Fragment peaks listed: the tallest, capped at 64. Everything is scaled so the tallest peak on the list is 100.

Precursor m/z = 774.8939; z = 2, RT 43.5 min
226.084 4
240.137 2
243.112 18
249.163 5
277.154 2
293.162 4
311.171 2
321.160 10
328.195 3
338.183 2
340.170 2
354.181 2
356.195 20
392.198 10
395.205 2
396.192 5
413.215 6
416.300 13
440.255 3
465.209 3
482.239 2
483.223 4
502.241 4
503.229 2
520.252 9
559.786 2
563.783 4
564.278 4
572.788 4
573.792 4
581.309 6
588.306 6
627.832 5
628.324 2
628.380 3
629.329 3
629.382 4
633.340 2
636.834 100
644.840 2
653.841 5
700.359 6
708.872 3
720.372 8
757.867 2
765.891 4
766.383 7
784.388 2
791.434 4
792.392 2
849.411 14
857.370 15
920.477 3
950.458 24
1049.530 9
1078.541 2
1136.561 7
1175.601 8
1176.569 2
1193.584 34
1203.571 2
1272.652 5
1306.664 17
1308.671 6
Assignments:
226.084 → b2-NH3
243.112 → b2
321.160 → y2
328.195 → a3
338.183 → b3-H2O
356.195 → b3
392.198 → y3
395.205 → b4-H2O
396.192 → b4-NH3
413.215 → b4
482.239 → b5-H2O
483.223 → b5-NH3
502.241 → y4-H2O
503.229 → y4-NH3
520.252 → y4
559.786 → y10-H2O++
581.309 → b6-H2O
633.340 → y5
644.840 → y12-H2O++
653.841 → y12++
700.359 → b7
708.872 → y13-H2O++
720.372 → y6
765.891 → p-H2O++
766.383 → p-NH3++
849.411 → y7
950.458 → y8
1049.530 → y9
1136.561 → y10
1176.569 → y11-NH3
1193.584 → y11
1306.664 → y12
Candidate peptides:
1) NQIGSVTESIQAC[+71.0371]K	possible, 50%
2) NQIGSVTESLQAC[+71.0371]K	possible, 50%
Mass alone cannot separate the I and L versions.
Precursor neutral mass: 1547.773 Da

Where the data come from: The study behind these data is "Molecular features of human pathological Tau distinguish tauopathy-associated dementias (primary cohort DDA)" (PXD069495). Organism(s): Homo sapiens. Sample conditions: material: cerebral cortex; clinical group: Alzheimer disease; extract: sarkosyl-insoluble fraction. The digest was prepared with trypsin. The instrument was timsTOF Pro.